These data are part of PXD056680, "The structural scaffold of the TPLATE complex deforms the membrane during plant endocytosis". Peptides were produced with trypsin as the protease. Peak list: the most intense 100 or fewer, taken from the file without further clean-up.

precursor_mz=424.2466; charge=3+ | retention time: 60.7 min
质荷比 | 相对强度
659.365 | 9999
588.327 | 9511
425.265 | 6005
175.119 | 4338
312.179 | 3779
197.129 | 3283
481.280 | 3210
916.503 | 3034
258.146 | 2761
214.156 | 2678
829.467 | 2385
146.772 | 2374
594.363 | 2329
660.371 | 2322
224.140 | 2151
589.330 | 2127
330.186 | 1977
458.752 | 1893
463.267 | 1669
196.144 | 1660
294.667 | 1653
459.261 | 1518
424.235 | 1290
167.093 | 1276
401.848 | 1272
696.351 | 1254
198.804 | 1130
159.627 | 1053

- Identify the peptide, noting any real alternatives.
  QILSGLAYLHR 0.99

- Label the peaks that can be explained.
  659.365 = y5; 588.327 = y4; 175.119 = y1; 312.179 = y2; 481.280 = b5-H2O; 916.503 = y8; 258.146 = LSG internal; 214.156 = a2; 829.467 = y7; 594.363 = b6-H2O; 660.371 = y5 M+1; 224.140 = b2-H2O; 589.330 = y4 M+1; 330.186 = y5++; 458.752 = y8++; 294.667 = y4++

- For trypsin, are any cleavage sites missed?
  None present.